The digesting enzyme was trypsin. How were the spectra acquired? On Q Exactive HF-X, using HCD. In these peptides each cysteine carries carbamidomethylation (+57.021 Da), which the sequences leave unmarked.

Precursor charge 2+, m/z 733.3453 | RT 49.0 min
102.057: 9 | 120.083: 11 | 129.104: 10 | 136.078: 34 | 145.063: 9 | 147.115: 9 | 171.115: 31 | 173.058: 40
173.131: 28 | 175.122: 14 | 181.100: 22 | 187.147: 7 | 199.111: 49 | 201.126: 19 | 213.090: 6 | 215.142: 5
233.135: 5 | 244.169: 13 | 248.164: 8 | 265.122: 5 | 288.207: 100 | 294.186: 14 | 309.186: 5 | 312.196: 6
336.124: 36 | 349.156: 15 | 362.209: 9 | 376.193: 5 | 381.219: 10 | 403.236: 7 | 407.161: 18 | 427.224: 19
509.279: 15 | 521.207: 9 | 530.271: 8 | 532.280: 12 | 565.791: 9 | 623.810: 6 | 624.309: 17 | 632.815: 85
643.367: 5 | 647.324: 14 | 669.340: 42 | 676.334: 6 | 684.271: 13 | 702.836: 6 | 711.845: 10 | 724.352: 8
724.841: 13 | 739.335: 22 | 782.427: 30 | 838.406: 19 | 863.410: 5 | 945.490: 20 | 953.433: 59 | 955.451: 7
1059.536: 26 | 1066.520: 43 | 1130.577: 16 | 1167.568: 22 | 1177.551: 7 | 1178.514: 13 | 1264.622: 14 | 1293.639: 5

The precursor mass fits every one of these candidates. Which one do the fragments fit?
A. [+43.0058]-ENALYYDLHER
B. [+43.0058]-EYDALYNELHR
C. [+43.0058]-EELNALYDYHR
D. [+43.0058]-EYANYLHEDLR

It's D: [+43.0058]-EYANYLHEDLR. A count of matched b and y ions gives 5 for A, 7 for B, 4 for C and 18 for D.

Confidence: fairly high, 90%
Ions assigned:
175.122,y1
288.207,y2
403.236,y3
532.280,y4
669.340,y5
782.427,y6
945.490,y7
1059.536,y8
530.271,y8++
1130.577,y9
565.791,y9++
1293.639,y10
647.324,y10++
173.058,b1
336.124,b2
407.161,b3
521.207,b4
684.271,b5
145.063,a1
724.841,precursor-NH3++
349.156,int. YAN
102.057,Imm-E
136.078,Imm-Y